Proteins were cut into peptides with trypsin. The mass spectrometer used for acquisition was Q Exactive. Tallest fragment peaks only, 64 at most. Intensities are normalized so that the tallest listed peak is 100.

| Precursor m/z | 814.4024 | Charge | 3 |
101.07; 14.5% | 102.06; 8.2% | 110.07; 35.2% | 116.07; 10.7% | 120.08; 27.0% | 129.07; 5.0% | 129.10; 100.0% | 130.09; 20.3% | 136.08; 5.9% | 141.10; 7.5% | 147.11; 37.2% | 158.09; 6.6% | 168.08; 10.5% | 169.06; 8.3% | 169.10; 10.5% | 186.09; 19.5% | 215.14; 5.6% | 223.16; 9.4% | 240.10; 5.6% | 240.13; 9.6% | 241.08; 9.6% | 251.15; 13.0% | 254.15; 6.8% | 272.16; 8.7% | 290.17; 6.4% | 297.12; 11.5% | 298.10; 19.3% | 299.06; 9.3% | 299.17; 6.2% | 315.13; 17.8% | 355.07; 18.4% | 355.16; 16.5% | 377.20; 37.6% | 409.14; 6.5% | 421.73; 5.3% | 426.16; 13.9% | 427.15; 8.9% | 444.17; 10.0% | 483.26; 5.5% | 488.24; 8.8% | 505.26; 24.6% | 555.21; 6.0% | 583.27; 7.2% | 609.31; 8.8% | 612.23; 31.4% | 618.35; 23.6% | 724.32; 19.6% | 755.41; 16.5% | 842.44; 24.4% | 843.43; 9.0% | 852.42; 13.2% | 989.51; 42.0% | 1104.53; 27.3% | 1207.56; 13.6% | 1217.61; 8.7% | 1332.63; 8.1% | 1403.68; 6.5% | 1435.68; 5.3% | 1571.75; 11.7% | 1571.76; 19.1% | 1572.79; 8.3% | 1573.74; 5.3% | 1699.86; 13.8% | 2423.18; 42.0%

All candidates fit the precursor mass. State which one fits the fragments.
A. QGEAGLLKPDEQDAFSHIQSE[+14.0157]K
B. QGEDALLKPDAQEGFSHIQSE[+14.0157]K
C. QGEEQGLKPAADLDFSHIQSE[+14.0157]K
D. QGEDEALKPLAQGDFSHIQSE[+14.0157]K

It's C: QGEEQGLKPAADLDFSHIQSE[+14.0157]K.

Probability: 0.90
Explained peaks: {"a1": 101.07, "imm E": 102.06, "imm H": 110.07, "imm F": 120.08, "y1-H2O": 129.10, "y1-NH3": 130.09, "internal-PA-CO": 141.10, "y1": 147.11, "a2": 158.09, "b2-H2O": 168.08, "b2-NH3": 169.06, "internal-PA": 169.10, "b2": 186.09, "internal-HI-CO": 223.16, "internal-PAA": 240.13, "internal-HI": 251.15, "y2-H2O": 272.16, "y2": 290.17, "b3-H2O": 297.12, "b3-NH3": 298.10, "internal-QGL": 299.17, "b3": 315.13, "internal-PAAD": 355.16, "y3": 377.20, "y7++": 421.73, "b4-H2O": 426.16, "b4-NH3": 427.15, "b4": 444.17, "y4-NH3": 488.24, "y4": 505.26, "b5-NH3": 555.21, "internal-PAADLD": 583.27, "y10++": 609.31, "b6-NH3": 612.23, "y5": 618.35, "b7-H2O": 724.32, "y6": 755.41, "y7": 842.44, "b8-H2O": 852.42, "y8": 989.51, "y9": 1104.53, "b12-NH3": 1207.56, "y10": 1217.61, "y11": 1332.63, "y12": 1403.68, "b14-NH3": 1435.68, "y14": 1571.76, "y15": 1699.86}